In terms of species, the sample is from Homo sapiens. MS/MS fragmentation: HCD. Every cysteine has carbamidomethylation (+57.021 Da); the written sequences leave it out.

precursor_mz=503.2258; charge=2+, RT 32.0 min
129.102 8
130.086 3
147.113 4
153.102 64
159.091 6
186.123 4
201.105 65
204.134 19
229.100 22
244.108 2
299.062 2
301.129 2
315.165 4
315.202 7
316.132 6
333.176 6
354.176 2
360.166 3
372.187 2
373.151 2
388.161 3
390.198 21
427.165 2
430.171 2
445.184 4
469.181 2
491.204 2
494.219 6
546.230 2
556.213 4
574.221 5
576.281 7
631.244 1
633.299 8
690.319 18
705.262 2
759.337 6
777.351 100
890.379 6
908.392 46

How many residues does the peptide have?
It has 10 residues.

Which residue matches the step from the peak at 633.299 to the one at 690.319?
Between the peaks lies a gap of 57.020, matching glycine (G), for which the residue mass is 57.021.

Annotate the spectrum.
- 147.113: y1 +K
- 204.134: y2 +G
- 333.176: y3 +E
- 390.198: y4 +G
- 576.281: y5 +W
- 633.299: y6 +G
- 690.319: y7 +G
- 777.351: y8 +S
- 908.392: y9 +M
- 229.100: b2 +PM
- 316.132: b3 +S
- 373.151: b4 +G
- 430.171: b5 +G
- 129.102: y1-H2O
- 130.086: y1-NH3
- 186.123: y2-H2O
- 315.165: y3-H2O
- 372.187: y4-H2O
- 759.337: y8-H2O
- 890.379: y9-H2O
- 201.105: a2
- 494.219: parent-H2O²⁺
- 244.108: int(GW)
- 301.129: int(GGW)
- 388.161: int(SGGW)
- 159.091: imm W

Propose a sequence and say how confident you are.
PMSGGWGEGK (prob. 99%)

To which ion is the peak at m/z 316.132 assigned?
The signal at m/z 316.132 corresponds to b3, namely the first 3 residues (PMS), charge 1+.

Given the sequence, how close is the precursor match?
Theoretical m/z = 503.2266, thus error = -1.5 ppm.

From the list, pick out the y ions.
y1, y2, y3, y4, y5, y6, y7, y8 and y9.

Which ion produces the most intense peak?
m/z 777.351 is due to y8, that is, the last 8 residues (SGGWGEGK), charge 1+.